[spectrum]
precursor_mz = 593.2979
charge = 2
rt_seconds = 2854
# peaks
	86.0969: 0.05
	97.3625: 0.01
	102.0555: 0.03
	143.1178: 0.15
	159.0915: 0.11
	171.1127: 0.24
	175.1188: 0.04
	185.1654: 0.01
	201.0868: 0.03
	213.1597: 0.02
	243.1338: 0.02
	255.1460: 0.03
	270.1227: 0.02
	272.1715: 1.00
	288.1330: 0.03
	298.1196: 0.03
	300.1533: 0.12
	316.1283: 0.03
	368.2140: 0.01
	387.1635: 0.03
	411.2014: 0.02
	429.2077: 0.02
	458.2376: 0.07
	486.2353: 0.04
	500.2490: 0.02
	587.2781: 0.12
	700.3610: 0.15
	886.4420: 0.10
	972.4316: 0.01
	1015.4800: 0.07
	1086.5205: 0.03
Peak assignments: {"86.0969": "imm(L/I)", "102.0555": "imm(E)", "143.1178": "a2", "159.0915": "imm(W)", "171.1127": "b2", "175.1188": "y1", "201.0868": "internal AE", "243.1338": "internal LE", "255.1460": "y2-NH3", "272.1715": "y2", "288.1330": "internal EW-CO", "298.1196": "internal EW-H2O", "300.1533": "b3", "316.1283": "internal EW", "387.1635": "internal AEW", "458.2376": "y4", "486.2353": "b4", "500.2490": "internal AEWL", "587.2781": "y5", "700.3610": "y6", "886.4420": "y7", "1015.4800": "y8", "1086.5205": "y9"}
Candidate: VAEWLEADPR (near certain)
Modifications: none
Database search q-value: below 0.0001

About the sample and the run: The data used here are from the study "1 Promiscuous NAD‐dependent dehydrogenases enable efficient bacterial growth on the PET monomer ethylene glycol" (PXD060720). Species sampled: Paracoccus denitrificans SD1. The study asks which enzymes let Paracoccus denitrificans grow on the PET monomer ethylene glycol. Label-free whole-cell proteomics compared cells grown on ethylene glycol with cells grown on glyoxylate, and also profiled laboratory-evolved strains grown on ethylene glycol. Digested with trypsin. Acquisition details: instrument Orbitrap Exploris 480, fragmentation HCD.